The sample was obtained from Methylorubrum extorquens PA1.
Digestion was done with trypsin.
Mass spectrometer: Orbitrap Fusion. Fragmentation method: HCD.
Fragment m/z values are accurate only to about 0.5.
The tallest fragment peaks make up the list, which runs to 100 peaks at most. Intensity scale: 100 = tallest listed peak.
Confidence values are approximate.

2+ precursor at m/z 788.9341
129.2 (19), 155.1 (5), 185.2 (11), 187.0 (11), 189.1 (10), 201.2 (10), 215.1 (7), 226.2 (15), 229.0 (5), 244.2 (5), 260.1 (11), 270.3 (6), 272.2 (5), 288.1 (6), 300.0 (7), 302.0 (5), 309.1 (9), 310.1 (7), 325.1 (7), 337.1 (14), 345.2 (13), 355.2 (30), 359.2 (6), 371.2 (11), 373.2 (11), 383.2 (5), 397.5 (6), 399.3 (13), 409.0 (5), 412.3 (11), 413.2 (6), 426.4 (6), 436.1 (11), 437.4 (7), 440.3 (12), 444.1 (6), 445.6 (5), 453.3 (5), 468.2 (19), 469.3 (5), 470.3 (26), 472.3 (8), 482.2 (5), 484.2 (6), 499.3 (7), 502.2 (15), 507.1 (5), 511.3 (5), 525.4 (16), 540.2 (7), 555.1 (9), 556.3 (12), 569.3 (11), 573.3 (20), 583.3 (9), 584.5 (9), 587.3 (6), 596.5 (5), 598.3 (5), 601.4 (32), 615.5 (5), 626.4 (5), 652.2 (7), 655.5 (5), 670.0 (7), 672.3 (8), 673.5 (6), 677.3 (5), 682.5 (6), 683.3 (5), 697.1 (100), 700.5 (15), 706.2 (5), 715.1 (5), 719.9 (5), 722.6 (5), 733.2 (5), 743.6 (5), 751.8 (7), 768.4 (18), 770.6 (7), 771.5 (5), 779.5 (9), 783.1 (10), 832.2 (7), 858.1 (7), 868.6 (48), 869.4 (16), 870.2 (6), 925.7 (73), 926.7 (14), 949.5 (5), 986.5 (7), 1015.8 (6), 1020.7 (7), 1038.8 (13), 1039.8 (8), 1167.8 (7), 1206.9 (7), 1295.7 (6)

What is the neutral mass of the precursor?
1575.854 Da = 2 × (m/z − 1.00728).

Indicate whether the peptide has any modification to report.
The answer is no.

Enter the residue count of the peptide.
It has 16 residues.

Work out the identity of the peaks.
  260.1 y2 +LK
  373.2 y3 +L
  868.6 y8
  925.7 y9 +G
  1038.8 y10 +I
  1167.8 y11 +E
  1295.7 y13 +GA
  697.1 y14++ +P
  185.2 b2 +LA
  129.2 y1-H2O
  1020.7 y10-H2O
  869.4 y8 13C
  926.7 y9 13C
  1039.8 y10 13C

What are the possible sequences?
LAPGAEIGPPDDALLK
Confidence: 0.99
Not ruled out: -

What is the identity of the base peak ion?
At m/z 697.1 the ion is y14++, which denotes the last 14 residues (PGAEIGPPDDALLK), charge 2+.

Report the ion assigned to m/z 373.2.
Identity of m/z 373.2: y3 - the last 3 residues (LLK), charge 1+.

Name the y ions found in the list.
y2, y3, y8, y9, y10, y11, y13 and y14.

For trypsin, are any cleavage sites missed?
The peptide contains none.